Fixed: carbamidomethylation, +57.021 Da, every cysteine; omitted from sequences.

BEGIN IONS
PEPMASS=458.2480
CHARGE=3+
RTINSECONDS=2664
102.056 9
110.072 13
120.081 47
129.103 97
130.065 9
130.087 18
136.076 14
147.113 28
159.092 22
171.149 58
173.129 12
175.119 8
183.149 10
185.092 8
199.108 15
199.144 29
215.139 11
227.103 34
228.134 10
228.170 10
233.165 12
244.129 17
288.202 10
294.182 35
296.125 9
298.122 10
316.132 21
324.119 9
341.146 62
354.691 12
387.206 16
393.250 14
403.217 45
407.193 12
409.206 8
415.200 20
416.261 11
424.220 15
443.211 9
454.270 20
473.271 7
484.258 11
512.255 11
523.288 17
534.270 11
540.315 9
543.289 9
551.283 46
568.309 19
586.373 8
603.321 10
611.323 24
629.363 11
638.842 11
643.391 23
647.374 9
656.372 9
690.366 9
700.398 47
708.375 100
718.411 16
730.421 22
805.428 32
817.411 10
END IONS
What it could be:
  KVPENPPSMVFK, 99%
Intensity explained: 53%; Backbone bonds with an ion: 8 of 11; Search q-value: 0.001; Protein's organism: Homo sapiens; Observed mass: 1371.722 Da; Peptide ends: one end was not made by the enzyme; Order not fixed by the main ion series: K1-V2, P3-E4, S8-M9
Marked peaks: 102.056 -> immonium E, 120.081 -> immonium F, 129.103 -> y1-H2O, 130.087 -> y1-NH3, 147.113 -> y1, 228.170 -> b2, 294.182 -> y2, 298.122 -> int PSM-H2O, 316.132 -> int PSM, 341.146 -> int PEN, 354.691 -> y6(2+), 393.250 -> y3, 403.217 -> y7(2+), 415.200 -> int PSMV, 454.270 -> b4, 512.255 -> int PPSMV, 540.315 -> a5, 551.283 -> b5-NH3, 568.309 -> b5, 611.323 -> y5, 690.366 -> y6-H2O, 708.375 -> y6, 805.428 -> y7

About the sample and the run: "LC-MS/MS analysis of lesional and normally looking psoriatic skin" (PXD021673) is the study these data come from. Sample organism: Homo sapiens. Sample details: material: healthy skin; clinical group: healthy volunteer. The proteins underwent trypsin digestion. Tandem mass spectra were obtained on Q Exactive by means of HCD fragmentation.